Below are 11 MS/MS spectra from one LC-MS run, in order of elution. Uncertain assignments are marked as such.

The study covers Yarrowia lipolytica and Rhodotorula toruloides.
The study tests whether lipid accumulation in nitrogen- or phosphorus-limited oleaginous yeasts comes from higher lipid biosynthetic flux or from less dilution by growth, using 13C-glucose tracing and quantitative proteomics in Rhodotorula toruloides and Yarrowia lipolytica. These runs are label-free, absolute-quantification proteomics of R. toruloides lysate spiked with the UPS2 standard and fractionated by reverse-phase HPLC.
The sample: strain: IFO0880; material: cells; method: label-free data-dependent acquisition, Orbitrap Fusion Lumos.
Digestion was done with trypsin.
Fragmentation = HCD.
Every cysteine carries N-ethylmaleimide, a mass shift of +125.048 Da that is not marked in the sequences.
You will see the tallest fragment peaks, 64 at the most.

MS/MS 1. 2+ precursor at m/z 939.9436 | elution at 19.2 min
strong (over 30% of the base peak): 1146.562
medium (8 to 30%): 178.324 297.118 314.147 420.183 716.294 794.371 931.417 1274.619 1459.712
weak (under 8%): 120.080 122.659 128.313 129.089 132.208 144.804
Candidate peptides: {"YQQGQQPAQQQQAYGR": 0.90}
Intensity explained: 75%; Backbone bonds with an ion: 4 of 15; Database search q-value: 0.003; Measured neutral mass: 1877.873 Da
Annotated peaks:
- internal QQG, 314.147
- b3, 420.183
- b6-NH3, 716.294
- y14++, 794.371
- precursor-NH3++, 931.417
- y10, 1146.562
- y11, 1274.619
- y13, 1459.712

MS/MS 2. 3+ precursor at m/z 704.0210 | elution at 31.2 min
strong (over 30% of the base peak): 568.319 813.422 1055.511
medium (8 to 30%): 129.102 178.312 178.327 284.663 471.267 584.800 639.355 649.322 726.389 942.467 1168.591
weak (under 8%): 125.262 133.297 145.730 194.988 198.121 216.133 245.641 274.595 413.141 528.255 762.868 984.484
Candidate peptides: {"SKPAQSAAN(deam)GAALESSAPPAAGR": 0.80, "SKPAQ(deam)SAANGAALESSAPPAAGR": 0.05}
The peaks do not settle the modification site.
Protein: Uncharacterized protein (FGENESH: predicted gene_2.483, A0A0K3C995); Organism: Rhodotorula toruloides; Measured neutral mass: 2109.041 Da
Annotated peaks (first sequence):
- b2-H2O, 198.121
- b2, 216.133
- y6++, 284.663
- y5, 471.267
- b12++, 528.255
- y6, 568.319
- b13++, 584.800
- y7, 639.355
- b14++, 649.322
- y8, 726.389
- b17-H2O++, 762.868
- y9, 813.422
- y10, 942.467
- b11, 984.484
- b12, 1055.511
- b13, 1168.591

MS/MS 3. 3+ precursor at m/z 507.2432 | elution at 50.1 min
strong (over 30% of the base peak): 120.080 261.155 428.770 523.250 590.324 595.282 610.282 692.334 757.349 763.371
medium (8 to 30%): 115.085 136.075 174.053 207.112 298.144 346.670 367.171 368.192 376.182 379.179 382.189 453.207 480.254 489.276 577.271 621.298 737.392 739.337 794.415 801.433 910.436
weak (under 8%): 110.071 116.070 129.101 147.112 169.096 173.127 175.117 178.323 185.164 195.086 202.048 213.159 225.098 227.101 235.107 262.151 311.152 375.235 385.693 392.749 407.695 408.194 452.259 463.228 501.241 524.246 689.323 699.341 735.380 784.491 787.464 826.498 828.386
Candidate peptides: {"AASHIDPAFSFDGGK": 0.99}
Intensity explained: 72%; Backbone bonds with an ion: 11 of 14; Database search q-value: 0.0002; Measured neutral mass: 1518.708 Da
Annotated peaks:
- H immonium, 110.071
- a2, 115.085
- F immonium, 120.080
- y1-H2O, 129.101
- y1, 147.112
- internal PA, 169.096
- internal FS-CO, 207.112
- internal SH, 225.098
- internal FS, 235.107
- y3, 261.155
- b6++, 298.144
- b7++, 346.670
- b4, 367.171
- y4, 376.182
- y7++, 379.179
- b8++, 382.189
- a5, 452.259
- internal SHID, 453.207
- y9++, 463.228
- b5, 480.254
- precursor-H2O+++, 501.241
- y5, 523.250
- b6, 595.282
- y6, 610.282
- y13++, 689.323
- b7, 692.334
- a8, 735.380
- y7-H2O, 739.337
- y7, 757.349
- b8, 763.371
- y8, 828.386
- b9, 910.436

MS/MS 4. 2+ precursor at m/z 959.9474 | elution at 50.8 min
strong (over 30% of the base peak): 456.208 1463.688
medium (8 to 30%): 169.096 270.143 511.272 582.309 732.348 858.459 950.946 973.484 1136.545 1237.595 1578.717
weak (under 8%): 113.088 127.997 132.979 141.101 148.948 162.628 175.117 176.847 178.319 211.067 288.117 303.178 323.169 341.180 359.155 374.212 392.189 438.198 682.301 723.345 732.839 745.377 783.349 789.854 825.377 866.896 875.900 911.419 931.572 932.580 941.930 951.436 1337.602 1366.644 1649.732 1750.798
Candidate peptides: {"PATADPETYDLYAHAQR": 0.99}
Intensity explained: 91%; Backbone bonds with an ion: 16 of 16; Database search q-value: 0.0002; Measured neutral mass: 1917.880 Da
Annotated peaks:
- a2, 141.101
- b2, 169.096
- y1, 175.117
- b3, 270.143
- internal TAD, 288.117
- y2, 303.178
- b4-H2O, 323.169
- b4, 341.180
- internal ATAD, 359.155
- y3, 374.212
- b5-H2O, 438.198
- b5, 456.208
- y4, 511.272
- y5, 582.309
- b7, 682.301
- y12-H2O++, 723.345
- y12++, 732.348
- y6, 745.377
- b8, 783.349
- y13++, 789.854
- y14++, 825.377
- y7, 858.459
- y15-H2O++, 866.896
- y15++, 875.900
- y16++, 911.419
- precursor-H2O++, 950.946
- precursor-NH3++, 951.436
- y8, 973.484
- y9, 1136.545
- y10, 1237.595
- b12, 1337.602
- y11, 1366.644
- y12, 1463.688
- y13, 1578.717
- y14, 1649.732
- y15, 1750.798

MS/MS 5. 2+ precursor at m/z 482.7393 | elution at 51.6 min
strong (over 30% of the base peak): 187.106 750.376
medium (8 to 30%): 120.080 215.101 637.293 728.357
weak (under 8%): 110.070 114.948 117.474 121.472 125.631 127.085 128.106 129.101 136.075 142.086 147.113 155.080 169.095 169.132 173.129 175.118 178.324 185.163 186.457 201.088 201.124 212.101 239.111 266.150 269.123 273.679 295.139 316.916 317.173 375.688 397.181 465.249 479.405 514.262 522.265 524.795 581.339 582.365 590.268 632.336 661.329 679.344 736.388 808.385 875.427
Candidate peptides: {"DVLDREFA": 0.98}
Intensity explained: 67%; Backbone bonds with an ion: 5 of 7; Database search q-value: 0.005; Measured neutral mass: 963.464 Da
Annotated peaks:
- F immonium, 120.080
- a2, 187.106
- b2, 215.101
- y6++, 375.688
- internal LDRE, 514.262
- y4, 522.265
- y5, 637.293
- b6, 728.357
- y6, 750.376
- b7, 875.427

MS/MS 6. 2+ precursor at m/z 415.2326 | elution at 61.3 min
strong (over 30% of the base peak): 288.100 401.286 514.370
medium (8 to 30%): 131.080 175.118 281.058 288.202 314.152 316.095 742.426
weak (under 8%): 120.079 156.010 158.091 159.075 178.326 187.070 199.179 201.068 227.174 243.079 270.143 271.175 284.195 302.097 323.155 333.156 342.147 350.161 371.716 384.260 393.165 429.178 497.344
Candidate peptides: {"MD(-h2o)SLLIR": 0.45, "MDS(-h2o)LLIR": 0.35}
The peaks do not settle the modification site.
Protein: Ras family-domain containing protein (AAT19DRAFT_15883, A0A2T0A586); Organism: Rhodotorula toruloides; Measured neutral mass: 828.451 Da
Annotated peaks (first sequence):
- y1-NH3, 158.091
- y1, 175.118
- internal LL-CO, 199.179
- a2, 201.068
- internal LL, 227.174
- y2-NH3, 271.175
- a3, 288.100
- y2, 288.202
- b3, 316.095
- y3-NH3, 384.260
- y3, 401.286
- b4, 429.178
- y4-NH3, 497.344
- y4, 514.370

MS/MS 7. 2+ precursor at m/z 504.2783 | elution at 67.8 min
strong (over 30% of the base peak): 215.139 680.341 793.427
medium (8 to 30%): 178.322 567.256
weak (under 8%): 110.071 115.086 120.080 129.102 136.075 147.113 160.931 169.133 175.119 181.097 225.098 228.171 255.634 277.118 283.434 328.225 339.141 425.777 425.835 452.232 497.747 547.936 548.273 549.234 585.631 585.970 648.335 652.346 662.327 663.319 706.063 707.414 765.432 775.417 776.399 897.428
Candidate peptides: {"SHNIDILPV": 0.99}
Intensity explained: 73%; Backbone bonds with an ion: 6 of 8; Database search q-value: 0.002; Measured neutral mass: 1006.542 Da
Annotated peaks:
- H immonium, 110.071
- y2, 215.139
- b2, 225.098
- y3, 328.225
- b3, 339.141
- b4, 452.232
- b5-H2O, 549.234
- b5, 567.256
- a6, 652.346
- b6-H2O, 662.327
- b6-NH3, 663.319
- b6, 680.341
- a7, 765.432
- b7-H2O, 775.417
- b7-NH3, 776.399
- b7, 793.427

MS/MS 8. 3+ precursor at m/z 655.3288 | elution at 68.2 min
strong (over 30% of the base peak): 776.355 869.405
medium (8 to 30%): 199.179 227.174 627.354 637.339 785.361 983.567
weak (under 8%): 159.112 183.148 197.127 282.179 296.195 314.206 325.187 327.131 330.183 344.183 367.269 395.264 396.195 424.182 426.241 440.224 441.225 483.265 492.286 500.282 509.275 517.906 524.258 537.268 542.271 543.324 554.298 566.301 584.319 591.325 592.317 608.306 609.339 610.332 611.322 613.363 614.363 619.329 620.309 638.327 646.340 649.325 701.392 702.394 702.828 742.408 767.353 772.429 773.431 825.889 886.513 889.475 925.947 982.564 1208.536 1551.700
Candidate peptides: {"ILSVPED(-h2o)DSHFELRPVE": 0.25, "ILSVPEDD(-h2o)SHFELRPVE": 0.25, "ILSVPE(-h2o)DDSHFELRPVE": 0.20, "ILSVPEDDS(-h2o)HFELRPVE": 0.20}
The peaks do not settle the modification site.
Measured neutral mass: 1962.965 Da
Annotated peaks (first sequence):
- internal VP, 197.127
- a2, 199.179
- b2, 227.174
- b3-H2O, 296.195
- b3, 314.206
- y3, 344.183
- b4-H2O, 395.264
- y4, 500.282
- y5, 613.363
- precursor-H2O+++, 649.325
- y6, 742.408
- y13-H2O++, 767.353
- y13++, 776.355
- y14++, 825.889
- y15++, 869.405
- y7, 889.475
- y16++, 925.947
- y13, 1551.700

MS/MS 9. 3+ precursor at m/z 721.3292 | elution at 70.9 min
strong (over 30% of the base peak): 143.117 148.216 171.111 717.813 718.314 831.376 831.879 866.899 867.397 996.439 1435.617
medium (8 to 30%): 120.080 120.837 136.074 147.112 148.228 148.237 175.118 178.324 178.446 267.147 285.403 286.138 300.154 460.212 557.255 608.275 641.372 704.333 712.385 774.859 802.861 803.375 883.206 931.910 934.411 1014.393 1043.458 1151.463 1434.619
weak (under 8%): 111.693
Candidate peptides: {"AVEEAGGLPSVHCYCFTK via the M+1 peak": 0.99}
Intensity explained: 60%; Backbone bonds with an ion: 9 of 17; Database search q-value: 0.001; Protein: tRNA (guanine(37)-N1)-methyltransferase (FGENESH: predicted gene_9.475, A0A0K3CK22); Organism: Rhodotorula toruloides; Measured neutral mass: 2160.966 Da (M+1 peak)
Annotated peaks:
- F immonium, 120.080
- Y immonium, 136.074
- a2, 143.117
- y1, 147.112
- b2, 171.111
- b3, 300.154
- b6, 557.255
- y10++, 717.813
- y10++ M+1, 718.314
- y12++, 802.861
- y13++, 831.376
- y13++ M+1, 831.879
- y14++, 866.899
- y14++ M+1, 867.397
- y6, 1014.393
- y7, 1151.463
- y10, 1434.619
- y10 M+1, 1435.617

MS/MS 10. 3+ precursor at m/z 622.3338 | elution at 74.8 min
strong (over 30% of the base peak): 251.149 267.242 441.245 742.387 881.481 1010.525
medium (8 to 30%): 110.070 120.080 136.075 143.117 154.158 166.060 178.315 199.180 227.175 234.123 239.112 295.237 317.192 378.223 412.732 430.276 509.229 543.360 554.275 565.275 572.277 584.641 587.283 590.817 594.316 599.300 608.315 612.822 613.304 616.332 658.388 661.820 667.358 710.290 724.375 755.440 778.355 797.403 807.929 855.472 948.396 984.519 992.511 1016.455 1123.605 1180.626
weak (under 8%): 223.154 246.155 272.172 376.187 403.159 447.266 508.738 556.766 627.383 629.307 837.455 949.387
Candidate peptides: {"LHSFSIGLEGS(-h2o)PDLLAAR": 0.90}
Intensity explained: 67%; Backbone bonds with an ion: 14 of 17; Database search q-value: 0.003; Measured neutral mass: 1863.980 Da
Annotated peaks:
- H immonium, 110.070
- F immonium, 120.080
- internal LL-CO, 199.180
- a2, 223.154
- internal LL, 227.175
- b4-H2O++, 234.123
- y2, 246.155
- b2, 251.149
- y3, 317.192
- y7++, 378.223
- y8++, 412.732
- y4, 430.276
- y9++, 441.245
- y5, 543.360
- b5-H2O, 554.275
- b5, 572.277
- y17+++, 584.641
- y12++, 590.817
- precursor-H2O+++, 616.332
- y6, 658.388
- b13++, 661.820
- b6-H2O, 667.358
- b7-H2O, 724.375
- b7, 742.387
- y7, 755.440
- y16++, 807.929
- b8-H2O, 837.455
- b8, 855.472
- y9, 881.481
- b9, 984.519
- y10-H2O, 992.511
- y10, 1010.525
- y11, 1123.605
- y12, 1180.626

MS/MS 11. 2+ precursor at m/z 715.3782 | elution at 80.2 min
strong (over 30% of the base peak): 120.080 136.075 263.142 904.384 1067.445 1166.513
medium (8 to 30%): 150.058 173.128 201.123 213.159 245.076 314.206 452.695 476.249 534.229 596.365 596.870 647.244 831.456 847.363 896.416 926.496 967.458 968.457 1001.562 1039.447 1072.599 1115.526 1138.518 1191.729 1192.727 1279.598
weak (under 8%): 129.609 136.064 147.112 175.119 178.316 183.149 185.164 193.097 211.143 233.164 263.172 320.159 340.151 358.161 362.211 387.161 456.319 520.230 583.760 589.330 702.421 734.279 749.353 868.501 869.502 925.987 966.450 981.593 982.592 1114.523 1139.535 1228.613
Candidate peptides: {"EDIAGLELLSVDR": 0.80, "EEVAGLELLSVDR": 0.10}
Another sequence also explains some of the peaks.
Measured neutral mass: 1428.742 Da
Annotated peaks (first sequence):
- y1, 175.119
- b2, 245.076
- b3-H2O, 340.151
- b3, 358.161
- y4, 476.249
- y5, 589.330
- y6, 702.421
- y7, 831.456
- y9, 1001.562
- y10, 1072.599